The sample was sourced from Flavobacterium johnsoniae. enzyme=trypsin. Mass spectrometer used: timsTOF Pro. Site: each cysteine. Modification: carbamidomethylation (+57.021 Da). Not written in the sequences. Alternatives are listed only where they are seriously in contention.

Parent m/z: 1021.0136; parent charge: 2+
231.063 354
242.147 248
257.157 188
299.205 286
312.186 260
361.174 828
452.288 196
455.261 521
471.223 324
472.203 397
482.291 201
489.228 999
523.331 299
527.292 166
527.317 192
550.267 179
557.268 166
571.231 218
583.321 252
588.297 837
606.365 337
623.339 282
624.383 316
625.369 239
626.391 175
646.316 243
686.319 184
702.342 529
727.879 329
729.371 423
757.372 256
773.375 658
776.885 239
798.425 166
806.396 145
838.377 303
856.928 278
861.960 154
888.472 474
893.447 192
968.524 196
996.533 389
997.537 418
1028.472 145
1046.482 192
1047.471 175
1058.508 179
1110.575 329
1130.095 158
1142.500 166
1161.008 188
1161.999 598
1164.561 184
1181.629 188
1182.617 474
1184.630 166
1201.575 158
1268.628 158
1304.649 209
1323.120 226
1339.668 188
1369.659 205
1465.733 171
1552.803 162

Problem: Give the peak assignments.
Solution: 361.174 -> y3 | 489.228 -> y4 | 588.297 -> y5 | 702.342 -> y7 | 773.375 -> y8 | 1201.575 -> y13 | 242.147 -> b3 | 523.331 -> b6 | 624.383 -> b7 | 996.533 -> b11 | 1110.575 -> b12 | 1181.629 -> b13 | 1268.628 -> b14 | 1339.668 -> b15 | 1552.803 -> b18 | 231.063 -> y2-17 | 471.223 -> y4-18 | 472.203 -> y4-17 | 1028.472 -> y11-17 | 606.365 -> b7-18 | 455.261 -> internal VQIN | 997.537 -> b11 M+1

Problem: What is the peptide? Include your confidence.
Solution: AGIAPLTTDGVNASAGGVQIND
Confidence in the match: 0.99

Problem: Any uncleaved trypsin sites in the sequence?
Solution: None were missed.